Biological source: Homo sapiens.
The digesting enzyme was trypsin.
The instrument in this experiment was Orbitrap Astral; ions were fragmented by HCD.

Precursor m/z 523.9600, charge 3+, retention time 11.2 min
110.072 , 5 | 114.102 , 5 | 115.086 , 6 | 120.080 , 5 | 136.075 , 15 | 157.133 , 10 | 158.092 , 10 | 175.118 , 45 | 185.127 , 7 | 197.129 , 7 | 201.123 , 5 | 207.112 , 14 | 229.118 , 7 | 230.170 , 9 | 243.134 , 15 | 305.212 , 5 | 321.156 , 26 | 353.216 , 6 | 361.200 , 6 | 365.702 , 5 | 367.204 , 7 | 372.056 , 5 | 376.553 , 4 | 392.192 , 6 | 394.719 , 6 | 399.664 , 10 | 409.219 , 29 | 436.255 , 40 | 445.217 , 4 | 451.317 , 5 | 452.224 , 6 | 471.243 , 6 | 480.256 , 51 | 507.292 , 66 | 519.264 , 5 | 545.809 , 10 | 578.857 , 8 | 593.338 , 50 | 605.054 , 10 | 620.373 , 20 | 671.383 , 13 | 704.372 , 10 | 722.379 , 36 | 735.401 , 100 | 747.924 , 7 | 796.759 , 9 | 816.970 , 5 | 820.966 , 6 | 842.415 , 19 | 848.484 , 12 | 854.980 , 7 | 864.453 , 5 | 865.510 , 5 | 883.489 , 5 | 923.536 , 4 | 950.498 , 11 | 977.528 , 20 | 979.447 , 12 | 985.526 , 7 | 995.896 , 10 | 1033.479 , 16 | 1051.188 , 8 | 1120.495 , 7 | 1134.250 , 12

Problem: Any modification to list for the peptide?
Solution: Yes, this peptide has a TMTpro tag on the N-terminus.

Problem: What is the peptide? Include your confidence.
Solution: [TMTpro]-MALDIEIAAYR (confidence 99%)

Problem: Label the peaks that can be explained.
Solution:
136.08: imm Y
157.13: internal AL-CO
158.09: y1-NH3+
175.12: y1+
185.13: internal AL
201.12: internal LD-CO
229.12: internal LD
243.13: internal IE
305.21: tag ion
321.16: y2-NH3+
392.19: y3-NH3+
409.22: y3+
436.26: b1+
471.24: internal LDIE
480.26: y4+
507.29: b2+
593.34: y5+
620.37: b3+
704.37: y6-H2O+
722.38: y6+
735.40: b4+
848.48: b5+
950.50: y8+
977.53: b6+